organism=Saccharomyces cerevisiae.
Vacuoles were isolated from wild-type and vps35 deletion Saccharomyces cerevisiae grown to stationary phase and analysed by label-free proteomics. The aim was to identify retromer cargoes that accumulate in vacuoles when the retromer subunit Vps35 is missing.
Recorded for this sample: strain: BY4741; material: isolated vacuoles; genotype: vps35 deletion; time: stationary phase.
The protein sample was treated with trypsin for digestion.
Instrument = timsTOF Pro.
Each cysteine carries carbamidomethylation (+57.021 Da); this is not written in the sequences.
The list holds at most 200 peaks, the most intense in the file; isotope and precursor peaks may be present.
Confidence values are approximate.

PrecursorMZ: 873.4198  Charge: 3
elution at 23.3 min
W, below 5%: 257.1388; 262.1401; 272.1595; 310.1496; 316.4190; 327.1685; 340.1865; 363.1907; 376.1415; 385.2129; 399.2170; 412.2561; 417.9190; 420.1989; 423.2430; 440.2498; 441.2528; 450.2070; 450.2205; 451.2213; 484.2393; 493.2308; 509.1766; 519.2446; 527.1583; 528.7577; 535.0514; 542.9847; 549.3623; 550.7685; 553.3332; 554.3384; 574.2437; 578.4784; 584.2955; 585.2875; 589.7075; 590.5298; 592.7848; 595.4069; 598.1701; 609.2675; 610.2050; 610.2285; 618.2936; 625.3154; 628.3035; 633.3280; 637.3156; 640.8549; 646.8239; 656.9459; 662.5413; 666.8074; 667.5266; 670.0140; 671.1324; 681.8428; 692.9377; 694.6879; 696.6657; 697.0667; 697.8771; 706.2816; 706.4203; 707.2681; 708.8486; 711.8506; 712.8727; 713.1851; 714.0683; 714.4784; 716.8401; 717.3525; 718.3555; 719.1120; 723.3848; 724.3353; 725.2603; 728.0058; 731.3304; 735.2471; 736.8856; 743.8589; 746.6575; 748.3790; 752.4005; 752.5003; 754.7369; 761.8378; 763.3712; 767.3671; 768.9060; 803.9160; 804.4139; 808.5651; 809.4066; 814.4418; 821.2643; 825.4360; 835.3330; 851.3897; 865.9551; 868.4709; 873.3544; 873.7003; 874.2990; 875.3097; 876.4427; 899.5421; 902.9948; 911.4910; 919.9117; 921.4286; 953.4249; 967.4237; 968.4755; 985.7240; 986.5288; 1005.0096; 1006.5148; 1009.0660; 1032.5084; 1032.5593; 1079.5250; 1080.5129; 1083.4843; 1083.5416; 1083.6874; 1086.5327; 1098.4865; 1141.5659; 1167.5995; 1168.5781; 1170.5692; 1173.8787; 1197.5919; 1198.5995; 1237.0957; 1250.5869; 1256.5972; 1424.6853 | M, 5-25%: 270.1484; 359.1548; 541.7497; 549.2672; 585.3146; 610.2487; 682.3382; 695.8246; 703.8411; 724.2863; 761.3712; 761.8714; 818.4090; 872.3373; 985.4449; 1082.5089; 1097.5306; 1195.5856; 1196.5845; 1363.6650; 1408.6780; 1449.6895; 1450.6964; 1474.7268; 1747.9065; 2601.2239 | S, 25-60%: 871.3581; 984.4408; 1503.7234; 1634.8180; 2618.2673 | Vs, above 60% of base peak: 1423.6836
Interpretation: YFYHLSGVDIPASAILFNCSTDK
Certainty: 99%
Mods: only the fixed ones | Molecular formula: C120H176N28O36S | Calculated monoisotopic mass: 2617.2523 Da | Precursor mass error: -5.6 ppm | Order not shown by the fragments: Y1-L5, S6-V8, D22-K23
What each peak is: y2 (262.1401) | int. SAI (272.1595) | int. PASA (327.1685) | int. SGVD (359.1548) | y3 (363.1907) | int. PASAI (440.2498) | int. PASAI M+1 (441.2528) | y4 (450.2205) | b8²⁺ (484.2393) | int. FNCS (509.1766) | b9²⁺ (541.7497) | y9²⁺ (549.2672) | int. PASAIL (553.3332) | y5 (610.2487) | y11²⁺ (628.3035) | b11²⁺ (646.8239) | b12²⁺ (682.3382) | y13-NH3²⁺ (703.8411) | y6-H2O (706.2816) | y6-NH3 (707.2681) | b13-H2O²⁺ (716.8401) | y6 (724.2863) | b5 (724.3353) | b14²⁺ (761.3712) | b14²⁺ M+1 (761.8714) | y7 (871.3581) | y8-NH3 (967.4237) | y8 (984.4408) | y8 M+1 (985.4449) | b18²⁺ (1005.0096) | y9-H2O (1079.5250) | y9-NH3 (1080.5129) | b9 (1082.5089) | y9 (1097.5306) | y10 (1168.5781) | b21-NH3²⁺ (1170.5692) | b10 (1195.5856) | b10 M+1 (1196.5845) | b10 M+2 (1197.5919) | b10 M+3 (1198.5995) | b12 (1363.6650) | y13 (1423.6836) | y13 M+1 (1424.6853) | b14-H2O (1503.7234) | b15 (1634.8180) | b16 (1747.9065) | prec (2618.2673)